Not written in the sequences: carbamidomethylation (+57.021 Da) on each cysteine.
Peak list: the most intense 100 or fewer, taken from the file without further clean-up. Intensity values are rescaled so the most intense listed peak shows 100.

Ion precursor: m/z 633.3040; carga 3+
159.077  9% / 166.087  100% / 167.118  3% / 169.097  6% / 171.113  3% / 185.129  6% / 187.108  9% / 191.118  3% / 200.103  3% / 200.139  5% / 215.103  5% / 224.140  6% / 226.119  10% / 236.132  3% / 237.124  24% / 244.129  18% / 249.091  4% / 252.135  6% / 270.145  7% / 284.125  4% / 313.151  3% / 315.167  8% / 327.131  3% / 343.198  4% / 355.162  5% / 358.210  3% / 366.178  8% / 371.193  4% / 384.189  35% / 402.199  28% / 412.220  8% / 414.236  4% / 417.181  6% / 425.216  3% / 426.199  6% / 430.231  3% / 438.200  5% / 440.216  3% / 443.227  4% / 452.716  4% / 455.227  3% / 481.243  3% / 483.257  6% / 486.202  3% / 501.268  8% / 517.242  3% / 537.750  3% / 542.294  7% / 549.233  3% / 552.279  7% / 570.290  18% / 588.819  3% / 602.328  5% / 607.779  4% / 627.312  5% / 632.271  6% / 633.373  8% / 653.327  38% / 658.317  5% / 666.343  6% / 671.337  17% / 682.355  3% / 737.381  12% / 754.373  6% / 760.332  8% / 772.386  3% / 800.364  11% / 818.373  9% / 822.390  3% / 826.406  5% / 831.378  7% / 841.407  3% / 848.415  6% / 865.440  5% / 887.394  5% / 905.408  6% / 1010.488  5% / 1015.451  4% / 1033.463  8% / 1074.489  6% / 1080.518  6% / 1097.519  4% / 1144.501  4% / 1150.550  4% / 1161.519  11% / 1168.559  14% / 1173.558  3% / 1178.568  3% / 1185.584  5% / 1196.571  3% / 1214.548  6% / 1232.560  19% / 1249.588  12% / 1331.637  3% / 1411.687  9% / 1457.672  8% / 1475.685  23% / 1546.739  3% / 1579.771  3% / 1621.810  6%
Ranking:
1. KDGTPATM[+15.9949]SQQAKDVSAF (confidence 0.99)
Mods: oxidation on M8 | Elemental formula: C79H128N22O30S | Calculated monoisotopic mass: 1896.8887 Da | Precursor mass error: +0.8 ppm | Backbone bonds with an ion: 12 of 17 | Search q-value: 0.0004 | Protein's organism: Caenorhabditis elegans | Precursor neutral mass: 1896.890 Da | Order not fixed by the main ion series: K1-D2, G3-T4, P5-A6, K13-D14, V15-S16
Peak annotations:
159.077	int(GT)
166.087	y1
169.097	int(PA)
187.108	int(VS)
200.103	int(QA)
200.139	int(AK)
215.103	int(DV)
226.119	b2-H2O
237.124	y2
244.129	b2
249.091	int(TM[+15.9949])
252.135	int(TPA-H2O)
270.145	int(TPA)
284.125	b3-NH3
315.167	int(AKD)
343.198	int(KDV)
371.193	int(TPAT)
384.189	b4-H2O
402.199	b4
414.236	int(AKDV)
417.181	int(PATM[+15.9949])
430.231	int(KDVS)
443.227	int(QAKD)
481.243	b5-H2O
517.242	b10 2+
542.294	a6
552.279	b6-H2O
570.290	b6
607.779	b12-H2O 2+
632.271	int(PATM[+15.9949]SQ)
653.327	b7-H2O
666.343	y6
671.337	b7
737.381	y7
754.373	b8-CH4SO
800.364	b8-H2O
818.373	b8
822.390	b16-H2O 2+
841.407	b9-CH4SO
848.415	y8-NH3
865.440	y8
887.394	b9-H2O
905.408	b9
1015.451	b10-H2O
1033.463	b10
1097.519	b11-CH4SO
1144.501	b11-NH3
1161.519	b11
1168.559	b12-CH4SO
1214.548	b12-H2O
1232.560	b12
1411.687	b14-CH4SO
1457.672	b14-H2O
1475.685	b14

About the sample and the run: The sample under study is from Caenorhabditis elegans. The sample: strain: syp-4::ha(ie29); gfp::cosa-1(meIs8); genotype: HA-tagged SYP-4, GFP-tagged COSA-1; material: meiotic nuclei from germline; time: young adult (48 hours after L1); medium: peptone-enriched nematode growth medium with E. coli OP50; treatment: bait: anti-HA antibody (SYP-4::HA); extract: anti-HA immunoprecipitation, in-gel digestion. For digestion, chymotrypsin was used.